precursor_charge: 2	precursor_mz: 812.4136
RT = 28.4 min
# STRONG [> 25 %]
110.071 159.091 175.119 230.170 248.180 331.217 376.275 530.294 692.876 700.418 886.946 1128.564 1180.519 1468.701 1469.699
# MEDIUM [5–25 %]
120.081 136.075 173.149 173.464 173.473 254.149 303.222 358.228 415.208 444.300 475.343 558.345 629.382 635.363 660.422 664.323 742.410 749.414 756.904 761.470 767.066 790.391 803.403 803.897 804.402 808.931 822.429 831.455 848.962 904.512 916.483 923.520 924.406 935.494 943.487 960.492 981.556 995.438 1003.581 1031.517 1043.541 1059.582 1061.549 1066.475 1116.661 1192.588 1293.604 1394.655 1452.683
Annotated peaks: 159.09 Imm-W, 175.12 y1, 230.17 intact tag, 303.22 a1, 331.22 b1, 415.21 y3-NH3, 444.30 b2, 558.35 b3, 629.38 b4, 664.32 y5, 700.42 b5, 803.40 p-H2O^2, 803.90 p-NH3^2, 804.40 p-NH3^2 M+1, 831.46 b6, 924.41 y7, 960.49 b7, 995.44 y8, 1043.54 b8-H2O, 1061.55 b8, 1066.48 y9, 1180.52 y10, 1192.59 b9, 1293.60 y11
Peptide candidates:
1. (+229.16)-TINAAMETMWAR | secure
Precursor error: +0.9 ppm
Share of listed intensity explained: 40%
Backbone bonds with an ion: 10 of 11
Protein match: Indoleamine 2,3-dioxygenase-like protein (CTHT_0051700, G0SDG5)
Location: 248-259
Organism: Chaetomium thermophilum
Order taken from the database: W10-A11

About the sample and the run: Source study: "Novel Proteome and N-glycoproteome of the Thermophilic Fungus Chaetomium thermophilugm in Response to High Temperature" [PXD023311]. The sample was taken from Thermochaetoides thermophila. Sample details: strain: CGMCC 3.17990; material: mycelium; medium: CCM medium; time: 3 days growth; temperature: 30, 50 and 55 °C mixed in one TMT set; fraction: 2. Proteins were proteolysed with trypsin. Instrument: Q Exactive Plus, HCD.